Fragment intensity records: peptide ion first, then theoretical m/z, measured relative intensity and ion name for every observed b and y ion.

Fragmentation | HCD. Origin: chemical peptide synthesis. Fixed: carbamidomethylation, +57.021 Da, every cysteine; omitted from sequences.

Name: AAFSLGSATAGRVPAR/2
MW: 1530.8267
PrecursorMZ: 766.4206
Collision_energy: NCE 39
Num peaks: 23
143.08 31 b(2)
175.12 100 y(1)
290.15 34 b(3)
343.21 45 y(3)
377.18 34 b(4)
414.25 7 y(8)²⁺
442.28 24 y(4)
449.76 7 y(9)²⁺
493.28 10 y(10)²⁺
521.79 14 y(11)²⁺
578.33 14 y(12)²⁺
621.85 21 y(13)²⁺
634.32 7 b(7)
695.38 34 y(14)²⁺
730.90 10 y(15)²⁺
827.48 7 y(8)
898.52 7 y(9)
985.55 7 y(10)
1042.58 28 y(11)
1090.56 14 b(12)
1155.66 7 y(12)
1242.69 10 y(13)
1357.72 10 b(15)

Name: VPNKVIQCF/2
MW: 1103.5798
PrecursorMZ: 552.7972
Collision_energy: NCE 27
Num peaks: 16
166.09 11 y(1)
197.13 4 b(2)
326.12 30 y(2)
439.27 6 b(4)
454.18 8 y(3)
470.26 8 b(8)²⁺
503.26 100 y(8)²⁺
538.33 7 b(5)
567.26 2 y(4)
651.42 11 b(6)
666.33 2 y(5)
779.48 19 b(7)
794.42 3 y(6)
908.47 17 y(7)
939.51 5 b(8)
1005.52 17 y(8)

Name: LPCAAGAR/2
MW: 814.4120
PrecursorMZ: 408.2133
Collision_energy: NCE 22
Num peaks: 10
211.14 5 b(2)
303.14 8 y(6)²⁺
303.18 2 y(3)
351.67 100 y(7)²⁺
371.17 3 b(3)
374.21 5 y(4)
442.21 2 b(4)
445.25 8 y(5)
605.28 18 y(6)
702.34 6 y(7)

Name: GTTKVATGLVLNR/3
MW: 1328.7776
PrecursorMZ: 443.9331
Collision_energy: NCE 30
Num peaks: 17
159.08 5 b(2)
175.12 28 y(1)
201.63 1 y(3)²⁺
251.16 6 y(4)²⁺
289.16 23 y(2)
402.25 100 y(3)
487.29 6 b(5)
501.31 82 y(4)
558.32 10 b(6)
614.40 7 y(5)
659.37 5 b(7)
671.42 16 y(6)
716.39 26 b(8)
772.47 3 y(7)
829.48 16 b(9)
843.50 3 y(8)
942.57 3 y(9)

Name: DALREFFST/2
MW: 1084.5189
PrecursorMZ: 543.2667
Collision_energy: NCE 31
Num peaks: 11
120.07 44 y(1)
187.07 11 b(2)
207.10 40 y(2)
366.69 4 b(6)²⁺
456.26 10 b(4)
585.30 19 b(5)
732.37 78 b(6)
786.38 9 y(6)
879.44 100 b(7)
899.46 10 y(7)
966.47 27 b(8)

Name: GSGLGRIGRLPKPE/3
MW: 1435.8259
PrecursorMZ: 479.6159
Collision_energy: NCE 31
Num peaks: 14
145.06 7 b(2)
148.06 1 y(1)
245.11 53 y(2)
427.75 8 b(9)²⁺
455.28 2 y(8)²⁺
484.29 2 b(10)²⁺
528.29 2 b(6)
532.82 2 b(11)²⁺
533.33 2 y(9)²⁺
561.84 9 y(10)²⁺
596.87 100 b(12)²⁺
618.38 4 y(11)²⁺
646.89 39 y(12)²⁺
690.41 3 y(13)²⁺

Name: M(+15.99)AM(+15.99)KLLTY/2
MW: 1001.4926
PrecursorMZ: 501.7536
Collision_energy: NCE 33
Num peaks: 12
182.08 100 y(1)
219.08 10 b(2)
283.13 67 y(2)
304.15 4 b(5)²⁺
366.12 10 b(3)
411.22 3 b(7)²⁺
494.21 9 b(4)
607.29 23 b(5)
637.39 6 y(5)
720.38 26 b(6)
784.43 6 y(6)
821.43 11 b(7)

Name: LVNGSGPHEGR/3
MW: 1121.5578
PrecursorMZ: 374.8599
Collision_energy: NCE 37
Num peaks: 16
175.12 26 y(1)
213.16 13 b(2)
232.14 95 y(2)
249.62 70 y(4)²⁺
298.15 67 y(5)²⁺
326.66 40 y(6)²⁺
361.18 100 y(3)
370.18 24 y(7)²⁺
398.69 17 y(8)²⁺
455.71 6 y(9)²⁺
498.24 80 y(4)
595.29 65 y(5)
652.32 59 y(6)
739.35 26 y(7)
796.37 31 y(8)
910.41 7 y(9)

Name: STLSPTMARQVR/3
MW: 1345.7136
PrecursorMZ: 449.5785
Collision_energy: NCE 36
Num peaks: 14
175.12 33 y(1)
189.09 18 b(2)
274.19 4 y(2)
315.20 1 y(5)²⁺
380.72 6 y(6)²⁺
402.25 5 y(3)
431.24 10 y(7)²⁺
479.77 77 y(8)²⁺
523.28 100 y(9)²⁺
579.82 82 y(10)²⁺
629.38 2 y(5)
630.35 5 y(11)²⁺
861.47 1 y(7)
958.53 4 y(8)

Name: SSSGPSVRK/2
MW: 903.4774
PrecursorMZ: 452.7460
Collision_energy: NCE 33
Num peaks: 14
147.11 15 y(1)
175.07 33 b(2)
293.69 46 y(5)²⁺
303.21 7 y(2)
322.20 44 y(6)²⁺
365.71 64 y(7)²⁺
402.28 8 y(3)
409.23 24 y(8)²⁺
489.31 22 y(4)
586.37 65 y(5)
643.39 80 y(6)
730.42 100 y(7)
758.38 3 b(8)
817.45 9 y(8)

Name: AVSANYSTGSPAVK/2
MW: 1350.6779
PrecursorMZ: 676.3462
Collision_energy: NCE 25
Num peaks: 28
147.11 8 y(1)
171.11 33 b(2)
246.18 4 y(2)
258.14 16 b(3)
317.22 1 y(3)
329.18 6 b(4)
414.27 26 y(4)
443.22 9 b(5)
455.24 1 y(9)²⁺
501.30 7 y(5)
512.26 6 y(10)²⁺
547.78 2 y(11)²⁺
558.32 25 y(6)
591.29 13 y(12)²⁺
606.29 12 b(6)
640.83 4 y(13)²⁺
659.37 32 y(7)
693.32 3 b(7)
746.40 100 y(8)
794.37 1 b(8)
909.47 48 y(9)
938.42 3 b(10)
1023.51 50 y(10)
1035.47 1 b(11)
1094.55 19 y(11)
1106.51 1 b(12)
1181.58 54 y(12)
1205.58 2 b(13)